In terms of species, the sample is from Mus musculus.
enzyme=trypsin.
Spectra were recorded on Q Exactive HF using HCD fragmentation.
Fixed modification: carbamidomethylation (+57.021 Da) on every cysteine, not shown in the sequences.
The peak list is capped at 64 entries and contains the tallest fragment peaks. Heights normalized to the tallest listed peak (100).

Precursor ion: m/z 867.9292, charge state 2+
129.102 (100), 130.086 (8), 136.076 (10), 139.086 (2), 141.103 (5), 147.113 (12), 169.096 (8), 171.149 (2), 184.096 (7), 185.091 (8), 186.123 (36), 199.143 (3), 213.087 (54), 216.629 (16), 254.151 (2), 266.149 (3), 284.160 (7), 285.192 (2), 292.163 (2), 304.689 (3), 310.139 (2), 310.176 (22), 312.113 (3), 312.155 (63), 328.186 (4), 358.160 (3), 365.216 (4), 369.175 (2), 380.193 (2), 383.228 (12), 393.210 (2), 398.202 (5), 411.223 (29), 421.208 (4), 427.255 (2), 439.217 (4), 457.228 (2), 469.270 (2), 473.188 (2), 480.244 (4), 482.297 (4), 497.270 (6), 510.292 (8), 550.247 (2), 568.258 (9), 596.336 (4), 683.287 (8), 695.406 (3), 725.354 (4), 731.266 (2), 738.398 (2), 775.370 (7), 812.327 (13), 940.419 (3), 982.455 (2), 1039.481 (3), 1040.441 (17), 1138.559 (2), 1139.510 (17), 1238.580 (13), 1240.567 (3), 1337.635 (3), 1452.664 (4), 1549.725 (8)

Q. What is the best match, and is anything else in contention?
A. GKPDVVVK(succ)EDEEYK, probability 99%

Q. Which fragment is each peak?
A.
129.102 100 y1-H2O
130.086 8 y1-NH3
136.076 10 imm. Y
139.086 2 n/a
141.103 5 n/a
147.113 12 y1
169.096 8 b2-NH3
171.149 2 n/a
184.096 7 n/a
185.091 8 n/a
186.123 36 b2
199.143 3 n/a
213.087 54 n/a
216.629 16 n/a
254.151 2 n/a
266.149 3 b3-NH3
284.160 7 n/a
285.192 2 n/a
292.163 2 y2-H2O
304.689 3 n/a
310.139 2 n/a
310.176 22 y2
312.113 3 n/a
312.155 63 int. PDV
328.186 4 n/a
358.160 3 n/a
365.216 4 n/a
369.175 2 n/a
380.193 2 b4-H2O
383.228 12 n/a
393.210 2 n/a
398.202 5 b4
411.223 29 int. PDVV
421.208 4 y3-H2O
427.255 2 int. VVK(succ)
439.217 4 y3
457.228 2 int. VK(succ)E
469.270 2 n/a
473.188 2 int. K(succ)ED
480.244 4 b5-NH3
482.297 4 n/a
497.270 6 b5
510.292 8 int. PDVVV
550.247 2 y4-H2O
568.258 9 y4
596.336 4 b6
683.287 8 y5
695.406 3 b7
725.354 4 n/a
731.266 2 n/a
738.398 2 int. PDVVVK(succ)
775.370 7 y12++
812.327 13 y6
940.419 3 n/a
982.455 2 n/a
1039.481 3 n/a
1040.441 17 y7
1138.559 2 n/a
1139.510 17 y8
1238.580 13 y9
1240.567 3 n/a
1337.635 3 y10
1452.664 4 y11
1549.725 8 y12

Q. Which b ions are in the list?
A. b2, b4, b5, b6 and b7.